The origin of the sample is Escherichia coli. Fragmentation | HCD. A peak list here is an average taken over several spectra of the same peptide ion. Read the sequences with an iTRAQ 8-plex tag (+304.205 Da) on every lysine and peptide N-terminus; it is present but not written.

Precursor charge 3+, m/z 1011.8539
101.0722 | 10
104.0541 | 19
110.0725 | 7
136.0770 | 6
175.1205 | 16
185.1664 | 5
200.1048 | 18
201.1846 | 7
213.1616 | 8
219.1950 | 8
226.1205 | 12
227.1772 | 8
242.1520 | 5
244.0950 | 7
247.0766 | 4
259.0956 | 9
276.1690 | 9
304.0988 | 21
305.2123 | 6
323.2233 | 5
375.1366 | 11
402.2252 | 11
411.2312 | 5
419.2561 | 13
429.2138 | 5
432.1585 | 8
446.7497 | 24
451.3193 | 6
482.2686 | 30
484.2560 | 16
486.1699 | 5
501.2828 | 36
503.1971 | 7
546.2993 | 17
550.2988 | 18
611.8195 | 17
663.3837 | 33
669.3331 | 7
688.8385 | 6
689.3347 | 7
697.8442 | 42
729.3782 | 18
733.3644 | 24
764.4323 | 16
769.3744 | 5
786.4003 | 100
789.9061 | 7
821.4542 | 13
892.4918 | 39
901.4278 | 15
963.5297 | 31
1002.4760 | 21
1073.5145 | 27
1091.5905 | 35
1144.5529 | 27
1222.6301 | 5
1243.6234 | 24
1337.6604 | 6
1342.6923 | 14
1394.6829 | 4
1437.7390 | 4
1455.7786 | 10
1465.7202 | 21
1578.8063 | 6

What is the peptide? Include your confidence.
NMITGAAQMDGAILVVAATDGPMPQTR
Conf.: 0.99

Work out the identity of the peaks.
mz,ion
101.0722,imm Q
104.0541,imm M
175.1205,y1
185.1664,int LV-CO
200.1048,int AQ
213.1616,int LV
226.1205,int PQ
227.1772,int IL
242.1520,int GAI
244.0950,int DGA
247.0766,int MD
276.1690,y2
304.0988,int MDG
305.2123,whole tag
375.1366,int QMD
419.2561,b1
432.1585,int QMDG
484.2560,y4-NH3
501.2828,y4
550.2988,b2
663.3837,b3
729.3782,y6
764.4323,b4
769.3744,y7-NH3
786.4003,y7
821.4542,b5
892.4918,b6
901.4278,y8
963.5297,b7
1002.4760,y9
1073.5145,y10
1091.5905,b8
1144.5529,y11
1222.6301,b9
1243.6234,y12
1337.6604,b10
1342.6923,y13
1394.6829,b11
1437.7390,a12
1455.7786,y14
1465.7202,b12
1578.8063,b13

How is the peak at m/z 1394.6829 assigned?
Assignment for m/z 1394.6829: b11, i.e. the first 11 residues (NMITGAAQMDG), charge 1+.

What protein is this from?
Elongation factor Tu 2 (tufB, P0CE48), residues 91 to 117 (not unique: other genes encoding it, 1).

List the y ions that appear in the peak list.
y1, y2, y4, y6, y7, y8, y9, y10, y11, y12, y13 and y14.